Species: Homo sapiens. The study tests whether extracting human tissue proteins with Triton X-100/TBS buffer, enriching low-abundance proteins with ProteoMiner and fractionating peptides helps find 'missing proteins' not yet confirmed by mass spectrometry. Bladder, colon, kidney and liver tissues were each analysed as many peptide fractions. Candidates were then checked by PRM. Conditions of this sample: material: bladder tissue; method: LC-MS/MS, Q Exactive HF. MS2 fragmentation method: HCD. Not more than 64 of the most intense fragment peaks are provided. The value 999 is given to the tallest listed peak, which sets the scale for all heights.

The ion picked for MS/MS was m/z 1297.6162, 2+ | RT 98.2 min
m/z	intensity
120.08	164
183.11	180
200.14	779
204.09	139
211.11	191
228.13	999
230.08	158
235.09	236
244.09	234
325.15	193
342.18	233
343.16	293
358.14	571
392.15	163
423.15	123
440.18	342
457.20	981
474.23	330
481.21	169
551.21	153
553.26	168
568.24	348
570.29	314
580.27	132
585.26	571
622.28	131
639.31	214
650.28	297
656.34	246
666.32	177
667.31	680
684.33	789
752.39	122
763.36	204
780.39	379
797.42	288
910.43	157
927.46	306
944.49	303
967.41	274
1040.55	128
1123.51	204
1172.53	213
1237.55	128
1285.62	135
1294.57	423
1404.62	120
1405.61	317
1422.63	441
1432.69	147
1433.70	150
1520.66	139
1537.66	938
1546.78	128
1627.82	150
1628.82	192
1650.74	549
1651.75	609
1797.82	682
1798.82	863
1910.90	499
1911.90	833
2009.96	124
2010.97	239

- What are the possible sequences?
  NLNDQVLFIDQGNRPLFEDMTD
Estimated probability: 0.99
Other candidates: n/a

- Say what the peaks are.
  {"120.08": "immonium F", "200.14": "a2", "211.11": "b2-17", "228.13": "b2", "230.08": "internal ND", "235.09": "y2", "244.09": "internal DQ", "325.15": "b3-17", "342.18": "b3", "343.16": "internal LND", "358.14": "internal NDQ", "392.15": "internal FED", "440.18": "b4-17", "457.20": "b4", "568.24": "b5-17", "585.26": "b5", "656.34": "a6", "666.32": "b6-18", "667.31": "b6-17", "684.33": "b6", "780.39": "b7-17", "797.42": "b7", "927.46": "b8-17", "944.49": "b8", "967.41": "y8", "1040.55": "b9-17", "1123.51": "y9", "1237.55": "y10", "1294.57": "y11", "1404.62": "y12-18", "1405.61": "y12-17", "1422.63": "y12", "1537.66": "y13", "1627.82": "b14", "1628.82": "b14 13C", "1650.74": "y14", "1651.75": "y14 13C", "1797.82": "y15", "1798.82": "y15 13C", "1910.90": "y16", "1911.90": "y16 13C", "2009.96": "y17", "2010.97": "y17 13C"}

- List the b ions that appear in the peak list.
  b2, b3, b4, b5, b6, b7, b8 and b14.

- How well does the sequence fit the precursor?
  Calc. m/z 1297.6132, error +2.3 ppm.

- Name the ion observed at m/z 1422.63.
  For m/z 1422.63, the assignment is y12: the last 12 residues (QGNRPLFEDMTD), charge 1+.

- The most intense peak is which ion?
  Identity of m/z 228.13: b2 - the first 2 residues (NL), charge 1+.